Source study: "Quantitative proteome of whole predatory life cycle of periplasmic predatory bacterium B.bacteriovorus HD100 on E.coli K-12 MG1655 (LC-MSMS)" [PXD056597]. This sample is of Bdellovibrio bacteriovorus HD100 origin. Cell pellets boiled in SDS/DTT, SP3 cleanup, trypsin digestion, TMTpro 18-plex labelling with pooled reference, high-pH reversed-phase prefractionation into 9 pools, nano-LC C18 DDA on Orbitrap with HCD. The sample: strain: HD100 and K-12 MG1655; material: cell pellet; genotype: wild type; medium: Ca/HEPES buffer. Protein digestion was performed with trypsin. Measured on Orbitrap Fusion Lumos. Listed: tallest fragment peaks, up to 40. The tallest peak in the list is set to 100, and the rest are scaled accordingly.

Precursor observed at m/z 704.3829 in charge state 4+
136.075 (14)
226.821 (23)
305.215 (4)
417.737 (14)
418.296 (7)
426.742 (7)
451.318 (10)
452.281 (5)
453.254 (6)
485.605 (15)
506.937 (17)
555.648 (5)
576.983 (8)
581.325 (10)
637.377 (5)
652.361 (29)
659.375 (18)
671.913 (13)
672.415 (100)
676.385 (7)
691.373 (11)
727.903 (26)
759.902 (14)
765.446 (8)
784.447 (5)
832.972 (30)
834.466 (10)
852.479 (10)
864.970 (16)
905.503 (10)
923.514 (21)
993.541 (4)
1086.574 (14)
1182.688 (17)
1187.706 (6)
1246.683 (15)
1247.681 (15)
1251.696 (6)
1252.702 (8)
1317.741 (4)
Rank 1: [TMTpro]-FEAISAYPIHGM[Oxidation]EEAAGIK[TMTpro]R
Certainty: high
PTMs: a TMTpro tag on the N-terminus, oxidation on M12 and a TMTpro tag on K19
Elemental formula: C114[13C]14H202N28[15N]4O36S
Calculated monoisotopic mass: 2813.5031 Da
Intensity explained: 49%
From protein: Iron ABC transporter (Bd1610, Q6MML7)
Marked peaks:
imm(Y) 136.075
tag ion 305.215
b1 452.281
y11^3+ 506.937
y13^3+ 576.983
b2 581.325
b3 652.361
y10-CH4SO^2+ 659.375
y10^2+ 691.373
y11-CH4SO^2+ 727.903
y11^2+ 759.902
b4 765.446
y13-CH4SO^2+ 832.972
b5-H2O 834.466
b5 852.479
y13^2+ 864.970
b6-H2O 905.503
b6 923.514
b7 1086.574
y10-CH4SO 1317.741